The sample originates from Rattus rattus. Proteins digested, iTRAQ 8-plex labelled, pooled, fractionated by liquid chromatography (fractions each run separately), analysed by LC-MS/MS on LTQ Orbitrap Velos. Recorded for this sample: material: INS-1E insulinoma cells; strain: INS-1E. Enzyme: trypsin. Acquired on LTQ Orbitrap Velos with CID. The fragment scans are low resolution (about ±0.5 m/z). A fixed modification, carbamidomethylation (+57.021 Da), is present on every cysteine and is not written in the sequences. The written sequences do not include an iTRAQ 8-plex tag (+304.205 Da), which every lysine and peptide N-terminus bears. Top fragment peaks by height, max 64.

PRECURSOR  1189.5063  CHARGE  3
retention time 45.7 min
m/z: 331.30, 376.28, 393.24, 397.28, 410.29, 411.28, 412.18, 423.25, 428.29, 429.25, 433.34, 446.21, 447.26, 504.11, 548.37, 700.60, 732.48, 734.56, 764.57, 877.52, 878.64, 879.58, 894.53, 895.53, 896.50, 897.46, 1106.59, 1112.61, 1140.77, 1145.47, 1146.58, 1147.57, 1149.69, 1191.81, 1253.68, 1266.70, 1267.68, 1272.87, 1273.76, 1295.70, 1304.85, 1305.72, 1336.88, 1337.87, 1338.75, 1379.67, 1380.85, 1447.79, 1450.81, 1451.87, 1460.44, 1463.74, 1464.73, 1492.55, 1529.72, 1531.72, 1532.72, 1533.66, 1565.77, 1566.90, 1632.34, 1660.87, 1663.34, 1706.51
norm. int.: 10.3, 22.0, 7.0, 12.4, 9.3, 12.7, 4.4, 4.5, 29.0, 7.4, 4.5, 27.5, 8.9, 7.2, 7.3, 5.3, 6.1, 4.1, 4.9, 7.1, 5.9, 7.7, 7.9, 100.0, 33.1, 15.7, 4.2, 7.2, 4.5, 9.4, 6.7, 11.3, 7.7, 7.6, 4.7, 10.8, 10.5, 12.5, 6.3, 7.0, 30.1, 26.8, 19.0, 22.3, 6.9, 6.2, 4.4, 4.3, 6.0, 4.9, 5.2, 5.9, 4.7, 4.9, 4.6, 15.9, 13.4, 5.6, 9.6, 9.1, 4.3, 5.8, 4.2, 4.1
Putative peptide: AQP[Oxidation]YDPNFYDETYDYGGFTM[Dioxidation]MFDDRR, probability 0.40
Precursor neutral mass: 3565.497 Da
Assignments: 895.53 b5; 896.50 b5 M+1; 428.29 y3-H2O; 446.21 y3; 376.28 b1; 1336.88 y21^2; 1531.72 b10; 1532.72 b10 M+1; 331.30 y2; 447.26 y3 M+1; 894.53 y14-H2O^2; 548.37 y13^3; 877.52 b5-H2O; 1660.87 b11; 764.57 y12^2; 1253.68 b8; 1106.59 b7